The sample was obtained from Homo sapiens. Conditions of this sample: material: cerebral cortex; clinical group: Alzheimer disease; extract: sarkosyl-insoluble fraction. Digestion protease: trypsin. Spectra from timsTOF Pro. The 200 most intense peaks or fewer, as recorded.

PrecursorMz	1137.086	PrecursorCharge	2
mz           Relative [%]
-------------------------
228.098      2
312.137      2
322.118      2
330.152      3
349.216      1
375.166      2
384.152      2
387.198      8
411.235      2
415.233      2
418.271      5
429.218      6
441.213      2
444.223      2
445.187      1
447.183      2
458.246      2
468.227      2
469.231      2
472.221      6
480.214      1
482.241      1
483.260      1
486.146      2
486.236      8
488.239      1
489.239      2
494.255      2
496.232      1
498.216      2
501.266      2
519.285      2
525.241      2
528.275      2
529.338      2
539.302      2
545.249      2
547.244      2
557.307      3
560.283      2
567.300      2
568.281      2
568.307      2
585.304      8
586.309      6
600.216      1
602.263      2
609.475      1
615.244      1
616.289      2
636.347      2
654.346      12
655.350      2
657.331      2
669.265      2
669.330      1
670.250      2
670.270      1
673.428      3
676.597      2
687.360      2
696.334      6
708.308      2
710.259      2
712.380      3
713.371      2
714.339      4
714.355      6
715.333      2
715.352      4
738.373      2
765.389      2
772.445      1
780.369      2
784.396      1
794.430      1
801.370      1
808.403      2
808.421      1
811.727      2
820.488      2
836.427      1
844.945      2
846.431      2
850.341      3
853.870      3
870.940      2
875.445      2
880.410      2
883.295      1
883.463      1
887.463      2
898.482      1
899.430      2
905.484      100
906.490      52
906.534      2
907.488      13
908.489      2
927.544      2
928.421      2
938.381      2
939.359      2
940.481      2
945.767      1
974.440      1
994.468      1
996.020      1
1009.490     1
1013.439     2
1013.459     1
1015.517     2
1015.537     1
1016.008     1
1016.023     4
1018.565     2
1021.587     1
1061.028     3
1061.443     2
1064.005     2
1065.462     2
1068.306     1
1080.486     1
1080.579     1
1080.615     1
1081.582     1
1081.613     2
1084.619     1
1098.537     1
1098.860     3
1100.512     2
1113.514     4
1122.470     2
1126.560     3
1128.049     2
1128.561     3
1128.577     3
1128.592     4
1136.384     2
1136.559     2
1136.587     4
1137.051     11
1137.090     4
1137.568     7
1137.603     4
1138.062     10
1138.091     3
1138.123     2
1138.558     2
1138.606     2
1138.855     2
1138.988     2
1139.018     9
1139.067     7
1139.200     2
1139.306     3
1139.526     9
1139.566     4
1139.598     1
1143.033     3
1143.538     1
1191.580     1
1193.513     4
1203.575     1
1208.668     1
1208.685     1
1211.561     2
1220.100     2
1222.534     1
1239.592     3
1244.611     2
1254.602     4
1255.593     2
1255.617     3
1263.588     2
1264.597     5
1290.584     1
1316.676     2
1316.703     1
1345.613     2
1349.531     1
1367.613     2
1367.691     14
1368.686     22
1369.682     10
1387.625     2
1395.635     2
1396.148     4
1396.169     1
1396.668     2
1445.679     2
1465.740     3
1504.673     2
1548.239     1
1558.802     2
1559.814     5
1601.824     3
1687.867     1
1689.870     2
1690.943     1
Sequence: EIWGVEPSDLQIPPPNIPRD as its M+1 isotope (favoured, 80%) / EIWGVEPSDLQ(+0.98)IPPPNIPRD (outside chance, 10%)
The 1 Da shift has two readings: isotope or deamidation.
Protein: Glycogen phosphorylase, brain form (PYGB, P11216)
Taxon: Homo sapiens
Measured neutral mass: 2272.157 Da (M+1 peak)
Peak labels (top candidate):
y3: 387.198
y7: 808.421
y8: 905.484
y9: 1018.565
y14: 1558.802
y15: 1687.867
y18 2+: 1015.517
b3: 429.218
b4: 486.236
b5: 585.304
b6: 714.339
b9: 1013.459
b10: 1126.560
b11: 1254.602
b12: 1367.691
y4-NH3: 483.260
y8-H2O: 887.463
b4-H2O: 468.227
b5-H2O: 567.300
b6-H2O: 696.334
b8-H2O: 880.410
a5: 557.307
prec-NH3 2+: 1128.049
prec 2+: 1136.587
internal WGVE: 472.221
internal PSDLQI: 654.346
b5-H2O isotope: 568.307
b5 isotope: 586.309
internal PSDLQI isotope: 655.350
y8 isotope: 906.490
y8 2nd isotope: 907.488
y8 3rd isotope: 908.489
y18 2+ isotope: 1016.023
prec 2+ isotope: 1137.090
b12 isotope: 1368.686
b12 2nd isotope: 1369.682
y14 isotope: 1559.814